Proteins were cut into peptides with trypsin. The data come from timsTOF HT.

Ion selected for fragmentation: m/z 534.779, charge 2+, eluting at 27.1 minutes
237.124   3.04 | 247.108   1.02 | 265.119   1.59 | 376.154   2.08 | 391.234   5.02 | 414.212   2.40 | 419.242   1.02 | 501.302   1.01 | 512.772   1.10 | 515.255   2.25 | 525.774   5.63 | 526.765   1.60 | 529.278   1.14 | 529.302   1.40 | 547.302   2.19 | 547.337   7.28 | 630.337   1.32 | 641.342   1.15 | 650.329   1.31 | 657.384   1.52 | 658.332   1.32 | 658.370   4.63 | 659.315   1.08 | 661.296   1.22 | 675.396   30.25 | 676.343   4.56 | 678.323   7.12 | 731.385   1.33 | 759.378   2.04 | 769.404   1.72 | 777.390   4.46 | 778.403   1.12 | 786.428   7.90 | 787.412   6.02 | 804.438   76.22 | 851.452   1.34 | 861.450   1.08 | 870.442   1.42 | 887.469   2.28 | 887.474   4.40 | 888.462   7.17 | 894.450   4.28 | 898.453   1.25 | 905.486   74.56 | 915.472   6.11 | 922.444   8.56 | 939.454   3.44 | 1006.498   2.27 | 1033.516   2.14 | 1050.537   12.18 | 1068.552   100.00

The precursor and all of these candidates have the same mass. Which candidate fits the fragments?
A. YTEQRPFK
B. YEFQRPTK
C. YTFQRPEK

Answer: A

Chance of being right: 0.99
Peak annotations: 237.124 = a2, 247.108 = b2-H2O, 265.119 = b2, 376.154 = b3-H2O, 391.234 = y3, 414.212 = EQR internal, 515.255 = TEQR internal, 525.774 = precursor-H2O++, 547.337 = y4, 650.329 = a5, 658.370 = y5-NH3, 661.296 = b5-NH3, 675.396 = y5, 678.323 = b5, 786.428 = y6-H2O, 787.412 = y6-NH3, 804.438 = y6, 887.474 = y7-H2O, 888.462 = y7-NH3, 894.450 = a7, 905.486 = y7, 922.444 = b7, 1068.552 = precursor